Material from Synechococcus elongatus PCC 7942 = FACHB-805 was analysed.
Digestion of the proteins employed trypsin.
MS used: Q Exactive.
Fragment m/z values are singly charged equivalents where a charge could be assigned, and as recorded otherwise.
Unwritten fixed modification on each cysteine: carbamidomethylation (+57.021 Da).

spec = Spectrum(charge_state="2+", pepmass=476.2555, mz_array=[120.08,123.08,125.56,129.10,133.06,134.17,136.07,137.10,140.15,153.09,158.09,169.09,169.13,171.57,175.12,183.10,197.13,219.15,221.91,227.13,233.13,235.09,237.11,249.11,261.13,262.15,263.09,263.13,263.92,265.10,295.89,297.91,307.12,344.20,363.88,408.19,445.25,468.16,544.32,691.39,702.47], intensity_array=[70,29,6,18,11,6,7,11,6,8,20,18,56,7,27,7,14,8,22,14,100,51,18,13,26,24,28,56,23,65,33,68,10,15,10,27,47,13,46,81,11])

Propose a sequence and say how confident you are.
M[Oxidation]LFVAAAGR - 90%

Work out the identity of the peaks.
a2 = 233.13; y7 = 691.39; imm F = 120.08; y5 = 445.25; y6 = 544.32; y1 = 175.12; b3 = 408.19; b2 = 261.13; y1-NH3 = 158.09; b3-CH4SO = 344.20; b2-CH4SO = 197.13

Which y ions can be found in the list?
y1, y5, y6 and y7.

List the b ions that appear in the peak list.
b2 and b3.

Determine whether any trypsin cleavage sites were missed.
Missed sites: 0.